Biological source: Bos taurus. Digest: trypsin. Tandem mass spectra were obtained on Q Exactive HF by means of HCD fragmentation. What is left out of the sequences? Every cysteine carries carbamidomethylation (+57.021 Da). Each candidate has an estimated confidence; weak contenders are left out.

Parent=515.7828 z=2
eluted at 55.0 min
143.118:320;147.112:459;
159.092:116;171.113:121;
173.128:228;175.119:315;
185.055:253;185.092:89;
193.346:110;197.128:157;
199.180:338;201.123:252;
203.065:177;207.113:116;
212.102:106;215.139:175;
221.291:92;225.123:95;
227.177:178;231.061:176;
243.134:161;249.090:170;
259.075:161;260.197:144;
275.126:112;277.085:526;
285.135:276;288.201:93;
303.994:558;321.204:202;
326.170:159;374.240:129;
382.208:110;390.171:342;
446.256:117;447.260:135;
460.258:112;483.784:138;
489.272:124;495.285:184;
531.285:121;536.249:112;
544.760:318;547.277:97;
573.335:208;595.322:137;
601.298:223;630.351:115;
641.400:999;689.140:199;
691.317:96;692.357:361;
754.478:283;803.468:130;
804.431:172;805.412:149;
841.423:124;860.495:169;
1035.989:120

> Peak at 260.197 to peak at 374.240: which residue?
The match is asparagine (N): gap 114.043, residue mass 114.043.

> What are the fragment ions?
147.11 y1 | 249.09 a2 | 259.08 b2-18 | 260.20 y2 | 277.09 b2 | 321.20 y6^2+ | 326.17 b3-64 | 374.24 y3 | 382.21 int PAVN | 390.17 b3 | 483.78 prec-64^2+ | 641.40 y6 | 754.48 y7

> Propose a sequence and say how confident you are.
#1 M(ox)ELPAVNLK 99%

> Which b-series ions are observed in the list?
b2 and b3.

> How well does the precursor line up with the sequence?
Expected m/z 515.7837; deviation -1.8 ppm.

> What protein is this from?
Angiotensin II receptor associated protein (AGTRAP, F6R2U7), residues 67 to 75.